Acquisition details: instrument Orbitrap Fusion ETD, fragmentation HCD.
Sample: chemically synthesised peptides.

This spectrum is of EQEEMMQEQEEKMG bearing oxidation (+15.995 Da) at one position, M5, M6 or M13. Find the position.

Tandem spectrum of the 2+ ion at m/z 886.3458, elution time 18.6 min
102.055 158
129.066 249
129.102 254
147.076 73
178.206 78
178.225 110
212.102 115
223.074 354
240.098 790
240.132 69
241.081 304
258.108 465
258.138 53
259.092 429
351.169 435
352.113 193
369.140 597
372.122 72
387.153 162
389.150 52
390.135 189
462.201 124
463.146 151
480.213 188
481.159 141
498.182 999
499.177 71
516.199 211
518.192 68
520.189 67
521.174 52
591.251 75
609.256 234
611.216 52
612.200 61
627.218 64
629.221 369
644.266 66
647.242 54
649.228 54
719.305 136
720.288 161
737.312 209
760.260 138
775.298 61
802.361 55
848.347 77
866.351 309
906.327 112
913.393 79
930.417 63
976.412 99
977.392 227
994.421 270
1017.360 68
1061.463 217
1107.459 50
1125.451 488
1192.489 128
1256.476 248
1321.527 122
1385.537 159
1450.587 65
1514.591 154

The observation of y2 at 223.074, y3 at 351.169 and y7 at 866.351 is consistent with M13 and inconsistent with M6. Modification at M13 explains y2 at 223.074, y3 at 351.169 and y9 at 1125.451; modification at M5 does not. Localized to M13: EQEEMMQEQEEKM[Oxidation]G.

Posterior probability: 99%
Fragment matches: y2 at 223.074, y3 at 351.169, y4 at 480.213, y5 at 609.256, y6 at 737.312, y7 at 866.351, y8 at 994.421, y9 at 1125.451, y10 at 1256.476, y11 at 1385.537, y12 at 1514.591, b2 at 258.108, b3 at 387.153, b4 at 516.199, b5 at 647.242, b7 at 906.327, b12^2+ at 775.298, y4-18 at 462.201, y5-18 at 591.251, y6-18 at 719.305, y6-17 at 720.288, y7-64 at 802.361, y7-18 at 848.347, y8-64 at 930.417, y8-18 at 976.412, y8-17 at 977.392, y9-64 at 1061.463, y9-18 at 1107.459, y10-64 at 1192.489, y11-64 at 1321.527, y12-64 at 1450.587, b2-18 at 240.098, b2-17 at 241.081, b3-18 at 369.140, b4-18 at 498.182, b4-17 at 499.177, b5-18 at 629.221, b6-18 at 760.260, b8-18 at 1017.360, a1 at 102.055, internal-EE at 259.092, internal-EEM-18 at 372.122, internal-MQE at 389.150, internal-EEM at 390.135, internal-QEEM at 518.192, internal-EMMQ at 520.189, internal-EEMM at 521.174